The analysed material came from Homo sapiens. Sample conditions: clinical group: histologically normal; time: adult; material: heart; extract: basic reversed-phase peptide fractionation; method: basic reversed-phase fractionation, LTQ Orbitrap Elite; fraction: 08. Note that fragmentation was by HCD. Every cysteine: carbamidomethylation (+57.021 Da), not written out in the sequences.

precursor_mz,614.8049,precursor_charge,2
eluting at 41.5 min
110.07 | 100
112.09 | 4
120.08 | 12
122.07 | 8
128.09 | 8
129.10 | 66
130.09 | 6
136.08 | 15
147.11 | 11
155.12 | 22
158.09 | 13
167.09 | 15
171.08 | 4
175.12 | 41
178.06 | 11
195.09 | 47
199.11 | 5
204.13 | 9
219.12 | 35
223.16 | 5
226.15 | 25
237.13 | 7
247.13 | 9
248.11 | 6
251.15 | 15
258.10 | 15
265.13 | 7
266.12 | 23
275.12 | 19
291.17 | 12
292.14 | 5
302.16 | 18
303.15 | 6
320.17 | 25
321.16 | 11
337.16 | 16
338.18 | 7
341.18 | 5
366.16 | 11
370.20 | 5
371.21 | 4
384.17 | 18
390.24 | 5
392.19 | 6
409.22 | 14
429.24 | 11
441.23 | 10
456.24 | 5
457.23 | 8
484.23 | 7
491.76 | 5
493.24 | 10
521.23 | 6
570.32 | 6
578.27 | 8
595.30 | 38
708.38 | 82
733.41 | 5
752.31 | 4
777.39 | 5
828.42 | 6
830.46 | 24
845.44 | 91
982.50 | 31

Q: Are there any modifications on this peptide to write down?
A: The answer is yes: oxidation on M1.

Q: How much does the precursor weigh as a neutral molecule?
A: 1227.595 Da, i.e. (m/z − 1.00728) × 2.

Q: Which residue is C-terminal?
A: Residue: arginine (R).

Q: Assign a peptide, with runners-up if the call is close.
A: M[+15.9949]VHHLWAYR, very high, 99%

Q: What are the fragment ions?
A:
110.07  imm H
845.44  y6+
708.38  y5+
175.12  y1+
595.30  y4+
219.12  a2+
982.50  y7+
320.17  y2-H2O+
275.12  internal-HH
384.17  b3+
136.08  imm Y
251.15  internal-HL
409.22  y3+
158.09  y1-NH3+
366.16  b3-H2O+
321.16  y2-NH3+
493.24  a4+
247.13  internal-HH-CO
578.27  y4-NH3+
457.23  b4-CH4SO+
237.13  internal-VH
338.18  y2+
521.23  b4+
828.42  y6-NH3+
570.32  b5-CH4SO+
392.19  y3-NH3+
491.76  y7++
223.16  internal-HL-CO
371.21  internal-LWA
112.09  imm R-NH3

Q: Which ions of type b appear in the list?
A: b3 and b4.

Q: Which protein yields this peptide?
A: Protein NipSnap homolog 2 (NIPSNAP2, O75323), residues 232 to 240.